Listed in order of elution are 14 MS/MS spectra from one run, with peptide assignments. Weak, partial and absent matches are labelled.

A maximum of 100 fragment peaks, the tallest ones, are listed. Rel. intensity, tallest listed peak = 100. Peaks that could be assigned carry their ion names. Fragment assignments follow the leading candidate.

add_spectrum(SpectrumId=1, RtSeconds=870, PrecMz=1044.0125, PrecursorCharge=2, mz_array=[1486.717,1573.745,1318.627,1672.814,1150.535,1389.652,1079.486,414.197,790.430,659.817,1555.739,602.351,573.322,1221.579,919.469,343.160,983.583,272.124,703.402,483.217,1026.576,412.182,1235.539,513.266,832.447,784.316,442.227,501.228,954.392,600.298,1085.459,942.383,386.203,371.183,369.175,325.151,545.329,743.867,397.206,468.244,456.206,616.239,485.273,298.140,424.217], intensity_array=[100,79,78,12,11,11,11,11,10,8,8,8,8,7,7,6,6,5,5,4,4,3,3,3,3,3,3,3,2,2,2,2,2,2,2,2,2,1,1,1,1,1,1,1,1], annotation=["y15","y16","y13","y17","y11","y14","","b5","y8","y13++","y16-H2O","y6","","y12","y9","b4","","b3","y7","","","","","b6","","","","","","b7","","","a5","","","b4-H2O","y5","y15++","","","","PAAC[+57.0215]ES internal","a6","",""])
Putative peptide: AAEAAVSPAPAAC[+57.0215]ESTGPTISK isolated at M+1
Chance of being right: 0.99
Not ruled out: -
PTMs: carbamidomethylation on C13
Molecular formula: C87H144N24O33S
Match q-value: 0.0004
Observed mass: 2086.010 Da (M+1 peak)
Residues the ladder does not order: A1-E3, A12-C13, P18-K22

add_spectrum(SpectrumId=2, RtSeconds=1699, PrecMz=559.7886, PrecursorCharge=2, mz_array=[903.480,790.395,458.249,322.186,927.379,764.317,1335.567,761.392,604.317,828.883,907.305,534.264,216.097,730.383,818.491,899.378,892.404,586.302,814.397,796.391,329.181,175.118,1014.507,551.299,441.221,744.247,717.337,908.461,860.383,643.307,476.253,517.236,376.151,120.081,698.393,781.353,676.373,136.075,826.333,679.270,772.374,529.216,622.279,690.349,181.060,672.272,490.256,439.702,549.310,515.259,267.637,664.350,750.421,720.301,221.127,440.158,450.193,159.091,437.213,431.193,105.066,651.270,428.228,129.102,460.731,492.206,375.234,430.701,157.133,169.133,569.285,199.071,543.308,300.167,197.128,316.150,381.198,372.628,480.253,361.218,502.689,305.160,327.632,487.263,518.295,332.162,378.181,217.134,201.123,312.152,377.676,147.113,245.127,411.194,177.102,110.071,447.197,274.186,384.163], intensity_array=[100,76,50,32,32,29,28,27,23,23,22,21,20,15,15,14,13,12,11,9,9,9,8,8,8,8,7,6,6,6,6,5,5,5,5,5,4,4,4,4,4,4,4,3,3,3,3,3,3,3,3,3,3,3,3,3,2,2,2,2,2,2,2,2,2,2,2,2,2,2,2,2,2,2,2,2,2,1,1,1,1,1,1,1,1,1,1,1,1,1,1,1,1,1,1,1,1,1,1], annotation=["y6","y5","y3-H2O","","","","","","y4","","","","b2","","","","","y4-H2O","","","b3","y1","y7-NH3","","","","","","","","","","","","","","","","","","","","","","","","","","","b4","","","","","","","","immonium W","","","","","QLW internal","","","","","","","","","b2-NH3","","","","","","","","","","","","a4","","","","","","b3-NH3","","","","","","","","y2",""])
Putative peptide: SQLWQW[+15.9949]VR
Chance of being right: 0.75
Not ruled out: none of these (0.25)
Observed mass: 1117.563 Da

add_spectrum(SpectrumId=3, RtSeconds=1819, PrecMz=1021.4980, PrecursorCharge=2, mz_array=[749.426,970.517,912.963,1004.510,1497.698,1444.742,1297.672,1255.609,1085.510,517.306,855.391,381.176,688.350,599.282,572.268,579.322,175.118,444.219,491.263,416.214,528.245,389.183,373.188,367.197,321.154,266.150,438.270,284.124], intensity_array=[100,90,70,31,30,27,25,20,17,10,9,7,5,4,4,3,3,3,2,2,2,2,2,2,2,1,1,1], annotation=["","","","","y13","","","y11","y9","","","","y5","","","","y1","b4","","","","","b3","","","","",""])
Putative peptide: LMQAVNQGLNPGEAWQQR isolated at M+2
Chance of being right: 0.60
Not ruled out: LMQAVN[+0.9840]QGLNPGEAWQQR isolated at M+1 (0.20); TDPPADFAQQPQLDAASIR isolated at M+1 (0.05); LMQAVNQ[+0.9840]GLNPGEAWQQR isolated at M+1 (0.05)
Protein: GED domain-containing protein (PPAR00522_LOCUS9764, A0A7S0UVU4)
Observed mass: 2040.981 Da (M+2 peak)

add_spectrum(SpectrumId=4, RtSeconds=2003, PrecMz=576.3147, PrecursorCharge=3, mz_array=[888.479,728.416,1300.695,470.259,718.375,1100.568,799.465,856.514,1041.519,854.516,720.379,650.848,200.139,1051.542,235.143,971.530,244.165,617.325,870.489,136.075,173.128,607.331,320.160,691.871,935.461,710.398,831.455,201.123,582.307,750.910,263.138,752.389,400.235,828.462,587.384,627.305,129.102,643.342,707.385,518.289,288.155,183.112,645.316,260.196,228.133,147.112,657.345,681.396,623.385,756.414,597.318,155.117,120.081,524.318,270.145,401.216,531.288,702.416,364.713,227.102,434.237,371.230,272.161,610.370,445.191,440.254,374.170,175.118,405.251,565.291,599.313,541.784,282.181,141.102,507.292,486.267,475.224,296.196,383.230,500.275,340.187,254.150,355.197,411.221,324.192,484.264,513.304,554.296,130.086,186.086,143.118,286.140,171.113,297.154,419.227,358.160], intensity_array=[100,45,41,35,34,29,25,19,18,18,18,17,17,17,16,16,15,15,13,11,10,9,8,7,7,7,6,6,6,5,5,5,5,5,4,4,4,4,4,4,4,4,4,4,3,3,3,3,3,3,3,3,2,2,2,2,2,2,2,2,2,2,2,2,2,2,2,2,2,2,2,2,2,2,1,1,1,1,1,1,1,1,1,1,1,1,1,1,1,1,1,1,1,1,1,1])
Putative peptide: unknown
Observed mass: 1725.922 Da

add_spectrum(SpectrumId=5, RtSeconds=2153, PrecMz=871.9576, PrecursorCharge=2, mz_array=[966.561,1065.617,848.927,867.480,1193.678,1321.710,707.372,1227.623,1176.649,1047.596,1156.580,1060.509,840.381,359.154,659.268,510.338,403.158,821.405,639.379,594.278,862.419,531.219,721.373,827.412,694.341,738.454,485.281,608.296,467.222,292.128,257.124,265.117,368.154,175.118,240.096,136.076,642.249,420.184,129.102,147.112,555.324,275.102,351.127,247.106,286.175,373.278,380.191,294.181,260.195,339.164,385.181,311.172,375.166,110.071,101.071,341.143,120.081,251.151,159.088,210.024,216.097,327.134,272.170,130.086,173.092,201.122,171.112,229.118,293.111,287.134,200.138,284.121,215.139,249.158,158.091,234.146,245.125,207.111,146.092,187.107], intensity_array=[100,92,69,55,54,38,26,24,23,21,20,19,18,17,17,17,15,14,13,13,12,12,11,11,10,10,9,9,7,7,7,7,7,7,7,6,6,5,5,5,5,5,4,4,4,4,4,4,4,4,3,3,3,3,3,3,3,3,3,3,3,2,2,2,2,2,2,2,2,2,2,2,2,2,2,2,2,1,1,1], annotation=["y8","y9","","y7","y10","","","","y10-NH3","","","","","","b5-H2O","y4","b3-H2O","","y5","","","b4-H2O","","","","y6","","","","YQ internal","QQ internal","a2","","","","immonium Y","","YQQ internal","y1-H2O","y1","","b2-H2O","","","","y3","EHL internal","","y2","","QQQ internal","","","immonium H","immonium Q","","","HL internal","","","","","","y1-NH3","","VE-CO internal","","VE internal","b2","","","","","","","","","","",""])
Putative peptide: EYQQQVVEVEHLLK isolated at M+1
Chance of being right: 0.99
Not ruled out: -
PTMs: none
Molecular formula: C78H124N20O25
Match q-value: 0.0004
Protein: Clp R domain-containing protein (PPAR00522_LOCUS20450, A0A7S0YRK3)
Observed mass: 1741.901 Da (M+1 peak)
Residues the ladder does not order: E1-Y2

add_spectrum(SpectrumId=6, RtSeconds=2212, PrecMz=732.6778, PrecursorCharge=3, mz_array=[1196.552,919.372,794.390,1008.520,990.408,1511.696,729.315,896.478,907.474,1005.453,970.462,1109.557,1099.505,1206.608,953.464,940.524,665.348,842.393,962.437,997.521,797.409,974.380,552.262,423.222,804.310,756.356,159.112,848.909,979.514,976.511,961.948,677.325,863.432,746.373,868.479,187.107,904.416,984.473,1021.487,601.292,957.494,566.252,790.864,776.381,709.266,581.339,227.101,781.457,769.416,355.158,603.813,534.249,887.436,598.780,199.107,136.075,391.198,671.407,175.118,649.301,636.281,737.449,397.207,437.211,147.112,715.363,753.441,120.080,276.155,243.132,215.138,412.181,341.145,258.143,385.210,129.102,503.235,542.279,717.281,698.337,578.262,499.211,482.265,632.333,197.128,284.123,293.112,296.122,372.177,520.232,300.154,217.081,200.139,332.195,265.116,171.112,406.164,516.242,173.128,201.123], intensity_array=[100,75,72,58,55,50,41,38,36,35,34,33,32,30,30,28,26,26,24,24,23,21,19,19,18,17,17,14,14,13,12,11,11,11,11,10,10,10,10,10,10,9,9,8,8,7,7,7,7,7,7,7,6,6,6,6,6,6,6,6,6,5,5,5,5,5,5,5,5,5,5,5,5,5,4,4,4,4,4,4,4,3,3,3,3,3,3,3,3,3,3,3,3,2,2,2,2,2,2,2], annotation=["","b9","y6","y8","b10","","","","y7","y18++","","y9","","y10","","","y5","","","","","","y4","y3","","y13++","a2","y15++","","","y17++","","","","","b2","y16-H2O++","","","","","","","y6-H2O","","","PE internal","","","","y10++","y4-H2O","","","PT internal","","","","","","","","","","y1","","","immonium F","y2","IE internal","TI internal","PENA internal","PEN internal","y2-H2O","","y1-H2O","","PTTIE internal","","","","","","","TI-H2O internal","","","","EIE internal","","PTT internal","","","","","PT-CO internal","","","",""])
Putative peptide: SVSPENAPDAPTTIEIEFEK and a sodium ion in place of a proton (+21.982 Da), position not fixed by the fragments
Chance of being right: 0.90
Not ruled out: -
Observed mass: 2195.012 Da

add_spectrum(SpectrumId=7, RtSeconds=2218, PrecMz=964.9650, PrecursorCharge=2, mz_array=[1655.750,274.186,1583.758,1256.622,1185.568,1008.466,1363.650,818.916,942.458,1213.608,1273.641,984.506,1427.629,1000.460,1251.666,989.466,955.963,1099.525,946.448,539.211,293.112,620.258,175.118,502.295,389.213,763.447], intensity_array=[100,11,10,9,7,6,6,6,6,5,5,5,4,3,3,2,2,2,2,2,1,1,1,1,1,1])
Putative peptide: none found
Observed mass: 1927.915 Da

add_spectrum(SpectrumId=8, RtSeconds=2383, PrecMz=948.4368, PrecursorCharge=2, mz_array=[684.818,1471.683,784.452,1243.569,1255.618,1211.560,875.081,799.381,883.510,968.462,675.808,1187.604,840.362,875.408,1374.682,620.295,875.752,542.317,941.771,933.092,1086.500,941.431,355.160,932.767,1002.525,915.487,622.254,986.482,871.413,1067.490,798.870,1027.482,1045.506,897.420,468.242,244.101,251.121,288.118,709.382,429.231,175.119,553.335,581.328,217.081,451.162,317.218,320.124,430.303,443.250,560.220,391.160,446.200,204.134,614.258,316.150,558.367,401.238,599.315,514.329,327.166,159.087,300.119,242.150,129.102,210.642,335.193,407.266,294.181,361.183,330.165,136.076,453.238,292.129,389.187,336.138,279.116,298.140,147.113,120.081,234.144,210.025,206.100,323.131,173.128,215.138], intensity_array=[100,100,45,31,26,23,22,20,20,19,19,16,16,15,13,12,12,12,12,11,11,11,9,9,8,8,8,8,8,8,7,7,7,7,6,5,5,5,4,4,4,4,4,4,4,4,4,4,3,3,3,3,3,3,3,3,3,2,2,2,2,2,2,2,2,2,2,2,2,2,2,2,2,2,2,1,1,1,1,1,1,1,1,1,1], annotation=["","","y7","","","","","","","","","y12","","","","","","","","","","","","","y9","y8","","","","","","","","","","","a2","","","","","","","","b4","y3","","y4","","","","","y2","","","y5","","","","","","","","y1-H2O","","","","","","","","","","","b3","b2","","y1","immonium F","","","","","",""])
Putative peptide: MFGDAGEGGASMPEQLLGK isolated at M+1
Chance of being right: 0.90
Not ruled out: -
PTMs: none
Molecular formula: C80H127N21O28S2
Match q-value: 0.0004
Protein: ArsA/GET3 Anion-transporting ATPase-like domain-containing protein (PPAR00522_LOCUS7764, A0A7S0UTW4)
Observed mass: 1894.859 Da (M+1 peak)
Residues the ladder does not order: M1-F2, A5-E7, G8-A10, P13-E14

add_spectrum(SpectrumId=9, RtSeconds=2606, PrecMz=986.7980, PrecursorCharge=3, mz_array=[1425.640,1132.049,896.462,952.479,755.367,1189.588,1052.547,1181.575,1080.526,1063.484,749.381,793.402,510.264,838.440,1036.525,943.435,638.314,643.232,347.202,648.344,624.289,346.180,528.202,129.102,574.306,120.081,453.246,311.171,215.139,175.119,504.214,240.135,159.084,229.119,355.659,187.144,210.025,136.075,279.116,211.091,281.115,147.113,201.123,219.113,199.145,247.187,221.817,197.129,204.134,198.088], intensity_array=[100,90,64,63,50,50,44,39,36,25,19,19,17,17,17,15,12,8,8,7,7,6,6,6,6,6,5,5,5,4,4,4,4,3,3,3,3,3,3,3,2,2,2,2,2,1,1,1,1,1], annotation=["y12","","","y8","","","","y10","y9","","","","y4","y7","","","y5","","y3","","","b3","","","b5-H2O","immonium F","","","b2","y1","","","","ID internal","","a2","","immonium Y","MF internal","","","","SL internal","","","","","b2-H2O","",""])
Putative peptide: TLMFVNVSPSDN[+0.9840]NIDETQNSLQYATR
Chance of being right: 0.25
Not ruled out: TLMFVN[+0.9840]VSPSDNNIDETQNSLQYATR (0.25); TLMFVNVSPSDNN[+0.9840]IDETQNSLQYATR (0.20); TLMFVNVSPSDNNIDETQNSLQYATR isolated at M+1 (0.20)
A deamidated peptide is hard to tell from a heavier isotope of the unmodified one.
Observed mass: 2957.372 Da

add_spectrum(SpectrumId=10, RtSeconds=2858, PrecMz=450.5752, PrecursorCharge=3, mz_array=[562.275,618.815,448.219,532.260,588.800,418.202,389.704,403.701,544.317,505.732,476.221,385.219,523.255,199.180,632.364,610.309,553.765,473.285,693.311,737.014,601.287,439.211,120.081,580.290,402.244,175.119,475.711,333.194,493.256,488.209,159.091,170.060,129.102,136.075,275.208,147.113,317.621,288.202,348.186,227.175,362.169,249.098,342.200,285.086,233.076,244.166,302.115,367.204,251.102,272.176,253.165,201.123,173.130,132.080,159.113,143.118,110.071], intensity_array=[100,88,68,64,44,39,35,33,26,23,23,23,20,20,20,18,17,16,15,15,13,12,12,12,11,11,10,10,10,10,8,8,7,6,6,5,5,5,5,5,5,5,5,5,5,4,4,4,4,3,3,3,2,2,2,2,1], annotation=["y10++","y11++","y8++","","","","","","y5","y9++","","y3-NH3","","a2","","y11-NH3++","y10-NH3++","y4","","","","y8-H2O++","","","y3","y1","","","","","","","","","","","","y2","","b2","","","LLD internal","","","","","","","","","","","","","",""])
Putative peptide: LLLDLAEAANLR + a calcium ion in place of two protons (+37.947 Da) (site open)
Chance of being right: 0.90
Not ruled out: -
Observed mass: 1348.704 Da

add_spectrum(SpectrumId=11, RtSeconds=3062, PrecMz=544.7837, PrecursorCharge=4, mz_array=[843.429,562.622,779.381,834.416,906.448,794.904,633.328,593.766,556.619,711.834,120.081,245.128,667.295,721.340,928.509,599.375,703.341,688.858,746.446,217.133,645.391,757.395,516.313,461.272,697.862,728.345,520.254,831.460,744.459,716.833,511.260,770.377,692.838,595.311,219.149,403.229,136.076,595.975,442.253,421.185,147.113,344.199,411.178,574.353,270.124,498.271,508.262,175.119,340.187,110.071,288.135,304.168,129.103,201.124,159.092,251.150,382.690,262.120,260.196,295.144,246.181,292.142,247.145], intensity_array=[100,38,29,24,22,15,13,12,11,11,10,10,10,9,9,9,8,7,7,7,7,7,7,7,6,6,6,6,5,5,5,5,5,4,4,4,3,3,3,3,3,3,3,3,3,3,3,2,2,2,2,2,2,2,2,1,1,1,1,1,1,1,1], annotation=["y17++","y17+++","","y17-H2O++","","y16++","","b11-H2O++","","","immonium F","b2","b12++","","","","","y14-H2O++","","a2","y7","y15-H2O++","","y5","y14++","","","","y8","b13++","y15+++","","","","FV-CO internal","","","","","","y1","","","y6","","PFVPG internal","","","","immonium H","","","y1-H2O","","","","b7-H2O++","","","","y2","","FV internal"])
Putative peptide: FPFVPGHEVVGEVVAIGASVK + a potassium ion in place of a proton (+37.956 Da) (site open)
Chance of being right: 0.90
Not ruled out: -
Protein: Enoyl reductase (ER) domain-containing protein (PPAR00522_LOCUS15430, A0A7S0VAU5)
Observed mass: 2175.106 Da

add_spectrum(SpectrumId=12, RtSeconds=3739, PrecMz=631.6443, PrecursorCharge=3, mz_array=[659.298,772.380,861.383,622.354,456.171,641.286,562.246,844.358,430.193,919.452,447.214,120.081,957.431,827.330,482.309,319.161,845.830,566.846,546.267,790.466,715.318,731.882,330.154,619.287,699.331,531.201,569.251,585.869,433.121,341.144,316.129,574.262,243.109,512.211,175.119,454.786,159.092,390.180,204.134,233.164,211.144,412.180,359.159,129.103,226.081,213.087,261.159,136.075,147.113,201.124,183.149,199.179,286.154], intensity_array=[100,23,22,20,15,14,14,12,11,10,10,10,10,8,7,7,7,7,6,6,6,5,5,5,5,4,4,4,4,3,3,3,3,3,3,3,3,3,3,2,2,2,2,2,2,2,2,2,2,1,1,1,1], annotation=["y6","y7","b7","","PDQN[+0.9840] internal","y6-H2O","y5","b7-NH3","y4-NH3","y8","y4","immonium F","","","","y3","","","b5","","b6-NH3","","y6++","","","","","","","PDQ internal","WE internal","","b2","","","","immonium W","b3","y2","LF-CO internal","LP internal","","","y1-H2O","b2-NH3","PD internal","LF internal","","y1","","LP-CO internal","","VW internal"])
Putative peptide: NQFGVWELFLPDQN[+0.9840]GK
Chance of being right: 0.99
Not ruled out: -
PTMs: deamidation on N14
Molecular formula: C88H125N21O26
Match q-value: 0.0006
Protein: 1,4-alpha-glucan branching enzyme (PPAR00522_LOCUS14959, A0A7S0YKA0)
Observed mass: 1891.911 Da
Residues the ladder does not order: N1-Q2, G4-V5, W6-E7

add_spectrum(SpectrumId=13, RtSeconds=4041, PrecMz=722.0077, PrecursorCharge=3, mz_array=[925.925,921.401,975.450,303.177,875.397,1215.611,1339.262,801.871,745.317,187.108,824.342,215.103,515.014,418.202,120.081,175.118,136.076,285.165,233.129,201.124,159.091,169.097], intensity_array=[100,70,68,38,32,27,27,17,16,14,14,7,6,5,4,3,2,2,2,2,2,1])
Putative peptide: unknown
Observed mass: 2163.001 Da

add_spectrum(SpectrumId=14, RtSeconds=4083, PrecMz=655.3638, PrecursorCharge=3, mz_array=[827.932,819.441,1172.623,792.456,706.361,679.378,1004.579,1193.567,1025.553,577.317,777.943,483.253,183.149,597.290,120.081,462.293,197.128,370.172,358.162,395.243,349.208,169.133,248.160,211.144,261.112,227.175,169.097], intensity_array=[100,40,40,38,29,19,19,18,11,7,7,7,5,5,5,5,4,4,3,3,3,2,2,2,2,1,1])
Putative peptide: no confident match
Observed mass: 1963.070 Da

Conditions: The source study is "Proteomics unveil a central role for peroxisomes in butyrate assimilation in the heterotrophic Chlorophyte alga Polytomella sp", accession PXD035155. The sample originates from Polytomella sp. SAG 198.80. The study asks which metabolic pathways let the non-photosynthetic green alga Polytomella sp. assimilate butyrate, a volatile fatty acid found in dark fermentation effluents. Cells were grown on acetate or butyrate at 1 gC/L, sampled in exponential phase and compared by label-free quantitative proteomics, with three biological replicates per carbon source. Sample conditions: strain: SAG 198.80; material: cells; medium: HBP medium with butyrate (1 gC/L); time: exponential growth phase. Protein digestion was performed with trypsin. Instrument for these spectra: Q Exactive HF.